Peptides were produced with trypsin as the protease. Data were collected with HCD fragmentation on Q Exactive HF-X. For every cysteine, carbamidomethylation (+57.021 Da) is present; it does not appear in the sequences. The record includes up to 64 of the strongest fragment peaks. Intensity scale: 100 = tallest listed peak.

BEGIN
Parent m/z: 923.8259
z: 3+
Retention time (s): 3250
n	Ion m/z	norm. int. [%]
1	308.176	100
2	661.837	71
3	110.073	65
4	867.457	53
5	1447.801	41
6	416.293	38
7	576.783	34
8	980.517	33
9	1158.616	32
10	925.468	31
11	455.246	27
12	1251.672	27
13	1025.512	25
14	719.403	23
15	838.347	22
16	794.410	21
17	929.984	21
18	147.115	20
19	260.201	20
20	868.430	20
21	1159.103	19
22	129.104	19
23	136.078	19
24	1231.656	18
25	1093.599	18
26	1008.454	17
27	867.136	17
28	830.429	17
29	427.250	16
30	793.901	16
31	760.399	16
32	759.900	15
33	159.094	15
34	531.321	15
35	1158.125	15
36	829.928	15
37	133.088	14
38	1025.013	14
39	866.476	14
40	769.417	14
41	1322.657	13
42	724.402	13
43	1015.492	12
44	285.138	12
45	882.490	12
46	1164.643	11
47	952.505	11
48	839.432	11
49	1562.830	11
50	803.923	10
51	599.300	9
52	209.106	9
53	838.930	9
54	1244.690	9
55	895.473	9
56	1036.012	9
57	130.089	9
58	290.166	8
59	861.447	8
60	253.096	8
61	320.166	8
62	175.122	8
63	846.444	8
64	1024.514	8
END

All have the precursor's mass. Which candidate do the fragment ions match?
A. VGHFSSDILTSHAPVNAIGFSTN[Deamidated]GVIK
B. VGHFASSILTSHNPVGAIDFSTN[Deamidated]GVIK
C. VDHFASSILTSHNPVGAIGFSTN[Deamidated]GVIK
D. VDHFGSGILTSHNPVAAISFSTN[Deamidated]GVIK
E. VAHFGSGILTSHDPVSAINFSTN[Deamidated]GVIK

Select E (VAHFGSGILTSHDPVSAINFSTN[Deamidated]GVIK). b and y ions with a match: 7 for A, 8 for B, 8 for C, 8 for D and 24 for E.

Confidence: very strong, 99%
Matched peaks: 308.18 [b3], 661.84 [b13^2+], 110.07 [immonium H], 1447.80 [y14], 416.29 [y4], 980.52 [y9], 455.25 [b4], 1251.67 [y12], 719.40 [y7], 794.41 [b16-H2O^2+], 147.12 [y1], 260.20 [y2], 129.10 [y1-H2O], 1231.66 [y24^2+], 1093.60 [y10], 830.43 [b17-H2O^2+ isotope], 427.25 [a4], 760.40 [b15^2+ isotope], 759.90 [b15^2+], 531.32 [y5], 829.93 [b17-H2O^2+], 866.48 [y8], 769.42 [b8], 1322.66 [b13], 724.40 [y14^2+], 285.14 [int HF], 882.49 [b9], 1164.64 [y11], 952.51 [b19^2+], 839.43 [b17^2+ isotope], 1562.83 [y15], 599.30 [b6], 209.11 [int AH], 838.93 [b17^2+], 895.47 [b18^2+], 130.09 [y1-NH3], 290.17 [b3-H2O], 253.10 [int HD]